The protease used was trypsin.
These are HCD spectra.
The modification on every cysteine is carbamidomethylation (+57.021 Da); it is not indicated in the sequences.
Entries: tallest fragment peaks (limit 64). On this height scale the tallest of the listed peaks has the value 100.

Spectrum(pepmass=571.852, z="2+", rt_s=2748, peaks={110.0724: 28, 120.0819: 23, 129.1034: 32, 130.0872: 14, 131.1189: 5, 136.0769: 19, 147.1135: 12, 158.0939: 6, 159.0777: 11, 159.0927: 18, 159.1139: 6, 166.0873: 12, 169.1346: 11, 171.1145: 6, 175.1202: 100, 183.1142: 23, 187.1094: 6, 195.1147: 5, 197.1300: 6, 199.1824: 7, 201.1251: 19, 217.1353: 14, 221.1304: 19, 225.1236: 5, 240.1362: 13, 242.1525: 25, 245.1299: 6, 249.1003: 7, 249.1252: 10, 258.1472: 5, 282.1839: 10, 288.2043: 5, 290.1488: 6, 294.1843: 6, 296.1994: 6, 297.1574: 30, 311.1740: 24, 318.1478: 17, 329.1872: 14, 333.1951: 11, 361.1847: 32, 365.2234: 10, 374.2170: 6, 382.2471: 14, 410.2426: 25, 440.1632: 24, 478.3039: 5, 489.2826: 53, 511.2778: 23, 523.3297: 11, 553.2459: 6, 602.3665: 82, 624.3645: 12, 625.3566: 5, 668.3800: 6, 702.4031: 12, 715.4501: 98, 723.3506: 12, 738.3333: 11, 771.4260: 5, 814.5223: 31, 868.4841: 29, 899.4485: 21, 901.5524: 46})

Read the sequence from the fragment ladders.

Precursor (2+) at m/z 571.852: neutral mass 1141.689 Da.

Here is the y series, read from the C-terminus and starting from water plus a proton (19.018):
y1 175.1202: +156.1024 = R
y2 290.1488: +115.0286 = D
y3 361.1847: +71.0359 = A
y4 489.2826: +128.0979 = K
y5 602.3665: +113.0839 = L/I
y6 715.4501: +113.0836 = L/I
y7 814.5223: +99.0722 = V
y8 901.5524: +87.0301 = S
Remaining mass between the last y ion and MH+: 241.14 = a gap that may be L/I + Q (this step gives no order)

b ions, from the N-terminus, starting at a proton (1.007):
b(n) 242.1525: +241.1452 = a gap that may be L/I + Q (this step gives no order)
b(n) 329.1872: +87.0347 = S

These singly charged ions give only part of the sequence: [gap 241.1452]SVLLKADR. Each L may be isoleucine.

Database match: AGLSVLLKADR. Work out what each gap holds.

AGL weighs 241.143, for the gap of 241.1452.
Total: 1141.682 Da calculated, 1141.689 Da from the precursor.

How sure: near certain
Matched peaks:
158.0939,y1-NH3+
159.1139,internal-SV-CO
171.1145,internal-GL
175.1202,y1+
183.1142,internal-LS-H2O
187.1094,internal-SV
201.1251,internal-LS
240.1362,internal-GLS-H2O
242.1525,b3+
258.1472,internal-GLS
290.1488,y2+
311.1740,b4-H2O+
329.1872,b4+
361.1847,y3+
410.2426,b5-H2O+
489.2826,y4+
523.3297,b6-H2O+
602.3665,y5+
715.4501,y6+
814.5223,y7+
901.5524,y8+